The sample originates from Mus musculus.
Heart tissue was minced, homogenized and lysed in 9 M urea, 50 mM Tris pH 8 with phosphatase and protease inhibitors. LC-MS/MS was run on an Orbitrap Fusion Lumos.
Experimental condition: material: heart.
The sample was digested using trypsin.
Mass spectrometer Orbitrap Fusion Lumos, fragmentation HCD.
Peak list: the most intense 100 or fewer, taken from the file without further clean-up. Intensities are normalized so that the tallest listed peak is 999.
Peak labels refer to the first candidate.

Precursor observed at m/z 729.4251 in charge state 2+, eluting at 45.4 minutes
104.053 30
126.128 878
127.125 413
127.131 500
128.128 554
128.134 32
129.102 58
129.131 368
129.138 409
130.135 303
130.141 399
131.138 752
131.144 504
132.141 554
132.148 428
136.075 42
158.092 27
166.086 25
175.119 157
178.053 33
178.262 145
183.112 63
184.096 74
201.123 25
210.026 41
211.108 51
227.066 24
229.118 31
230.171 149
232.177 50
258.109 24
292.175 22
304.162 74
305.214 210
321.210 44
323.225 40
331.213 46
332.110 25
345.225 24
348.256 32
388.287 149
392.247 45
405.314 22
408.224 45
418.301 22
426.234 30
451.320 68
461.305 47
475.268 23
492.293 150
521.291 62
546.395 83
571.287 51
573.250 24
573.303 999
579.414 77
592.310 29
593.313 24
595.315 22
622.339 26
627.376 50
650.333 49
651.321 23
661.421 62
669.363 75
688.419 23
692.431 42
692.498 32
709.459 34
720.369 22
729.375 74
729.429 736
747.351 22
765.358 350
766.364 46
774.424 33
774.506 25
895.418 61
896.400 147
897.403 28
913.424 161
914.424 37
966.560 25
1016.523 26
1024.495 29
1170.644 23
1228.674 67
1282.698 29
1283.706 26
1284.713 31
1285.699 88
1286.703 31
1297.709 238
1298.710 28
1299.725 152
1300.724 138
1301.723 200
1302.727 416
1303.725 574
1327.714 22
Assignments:
126.128 tag reporter
127.125 tag reporter
127.131 tag reporter
128.128 tag reporter
128.134 tag reporter
129.131 tag reporter
129.138 tag reporter
130.135 tag reporter
130.141 tag reporter
131.138 tag reporter
131.144 tag reporter
132.141 tag reporter
132.148 tag reporter
136.075 imm Y
158.092 y1-NH3
175.119 y1
305.214 whole tag
345.225 y3
405.314 a1
475.268 y4-NH3
492.293 y4
546.395 b2
692.431 b3-NH3
709.459 b3
729.429 p²⁺
966.560 b5
1170.644 b7
Putative IDs:
* K[TMTpro]LYQEFGIR	85%
Formula: C62[13C]7H109N15[15N]2O17 | Theoretical neutral mass: 1456.8363 Da | Explained intensity: 55% | Cleavages seen: 6 of 8 | From protein: Mitochondrial carnitine/acylcarnitine carrier protein (Slc25a20, Q9Z2Z6) | Species: Mus musculus | Precursor neutral mass: 1456.836 Da